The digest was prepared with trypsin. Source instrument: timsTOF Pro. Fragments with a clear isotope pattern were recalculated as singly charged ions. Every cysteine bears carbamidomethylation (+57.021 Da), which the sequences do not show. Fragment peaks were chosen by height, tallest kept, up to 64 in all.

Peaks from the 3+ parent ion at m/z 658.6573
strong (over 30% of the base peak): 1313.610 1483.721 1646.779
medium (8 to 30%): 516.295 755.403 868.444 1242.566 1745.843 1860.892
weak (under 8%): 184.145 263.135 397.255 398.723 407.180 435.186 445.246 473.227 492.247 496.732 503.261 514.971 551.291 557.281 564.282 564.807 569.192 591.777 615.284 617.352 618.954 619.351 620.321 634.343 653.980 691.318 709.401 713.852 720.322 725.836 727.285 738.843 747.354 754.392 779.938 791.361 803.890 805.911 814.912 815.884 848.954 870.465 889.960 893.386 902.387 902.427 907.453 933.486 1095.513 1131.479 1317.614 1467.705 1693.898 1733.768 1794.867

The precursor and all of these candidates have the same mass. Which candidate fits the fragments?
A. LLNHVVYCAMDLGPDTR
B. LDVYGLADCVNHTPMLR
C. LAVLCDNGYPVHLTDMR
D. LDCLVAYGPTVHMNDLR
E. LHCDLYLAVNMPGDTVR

Choice B (LDVYGLADCVNHTPMLR). Matches (b and y ions) = 1 for A, 12 for B, 1 for C, 2 for D and 1 for E.

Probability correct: 99%
Fragment annotation: {"435.186": "internal DVYG", "516.295": "y4", "564.282": "y9++", "617.352": "y5", "713.852": "y12++", "754.392": "y6", "868.444": "y7", "1242.566": "y10", "1313.610": "y11", "1483.721": "y13", "1646.779": "y14", "1745.843": "y15", "1860.892": "y16"}